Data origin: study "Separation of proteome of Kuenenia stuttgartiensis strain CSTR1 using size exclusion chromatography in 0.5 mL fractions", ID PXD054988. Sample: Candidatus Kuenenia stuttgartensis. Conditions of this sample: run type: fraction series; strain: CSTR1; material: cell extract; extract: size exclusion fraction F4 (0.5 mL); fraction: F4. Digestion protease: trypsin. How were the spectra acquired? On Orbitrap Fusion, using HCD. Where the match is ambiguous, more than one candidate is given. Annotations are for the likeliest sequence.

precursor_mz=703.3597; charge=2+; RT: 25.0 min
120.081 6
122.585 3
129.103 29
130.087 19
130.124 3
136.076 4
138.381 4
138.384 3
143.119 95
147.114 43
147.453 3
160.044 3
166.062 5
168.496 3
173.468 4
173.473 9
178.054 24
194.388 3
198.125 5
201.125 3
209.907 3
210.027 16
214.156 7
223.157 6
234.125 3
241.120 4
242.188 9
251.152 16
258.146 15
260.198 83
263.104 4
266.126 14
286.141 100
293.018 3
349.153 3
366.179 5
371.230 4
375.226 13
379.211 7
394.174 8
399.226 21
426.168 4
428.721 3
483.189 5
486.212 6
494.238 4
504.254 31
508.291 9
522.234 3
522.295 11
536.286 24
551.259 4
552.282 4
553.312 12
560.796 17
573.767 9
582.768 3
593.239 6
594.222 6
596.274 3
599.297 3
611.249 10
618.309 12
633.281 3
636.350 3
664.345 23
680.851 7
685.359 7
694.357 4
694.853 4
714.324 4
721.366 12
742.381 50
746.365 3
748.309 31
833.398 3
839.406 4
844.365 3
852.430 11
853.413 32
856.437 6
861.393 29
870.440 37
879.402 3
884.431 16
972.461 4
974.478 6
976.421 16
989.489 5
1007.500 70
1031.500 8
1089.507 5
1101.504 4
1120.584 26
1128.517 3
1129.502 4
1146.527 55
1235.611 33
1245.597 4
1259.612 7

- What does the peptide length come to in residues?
  Its length is 11 residues.

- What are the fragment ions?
  y1 +K = 147.11, y2 +L = 260.20, y3 +D = 375.23, y4 +F = 522.30, y5 +Y = 685.36, y6 +G = 742.38, y7 +Q = 870.44, y8 +H = 1007.50, y8^2+ = 504.25, y9 +I = 1120.58, y9^2+ = 560.80, y10 +D = 1235.61, y10^2+ = 618.31, b2 +[Carbamidomethyl]-ID = 286.14, b3 +I = 399.23, b4 +H = 536.29, b5 +Q = 664.35, b6 +G = 721.37, b7 +Y = 884.43, b8 +F = 1031.50, b9 +D = 1146.53, b9^2+ = 573.77, b10 +L = 1259.61, y1-H2O = 129.10, y1-NH3 = 130.09, y2-H2O = 242.19, y7-H2O = 852.43, y7-NH3 = 853.41, y8-H2O = 989.49, y9-NH3^2+ = 552.28, b9-H2O = 1128.52, b9-NH3 = 1129.50, a1 = 143.12, a2 = 258.15, a3 = 371.23, a4 = 508.29, a5 = 636.35, a7 = 856.44, p-H2O^2+ = 694.36, p-NH3^2+ = 694.85, int(IH-CO) = 223.16, int(IH) = 251.15, int(FD) = 263.10, int(HQ) = 266.13, int(QGY) = 349.15, int(DIH) = 366.18, int(IHQ) = 379.21, int(YFD) = 426.17, int(GYFD) = 483.19, int(HQGY) = 486.21, int(DIHQ) = 494.24, Imm-F = 120.08, Imm-Y = 136.08

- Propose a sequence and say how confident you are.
  [Carbamidomethyl]-IDIHQGYFDLK
Estimated confidence: very likely, 90%
Other possibilities: n/a

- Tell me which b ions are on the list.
  b2, b3, b4, b5, b6, b7, b8, b9 and b10.

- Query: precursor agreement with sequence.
  The calculated value is m/z 703.3592, and the resulting error is +0.8 ppm.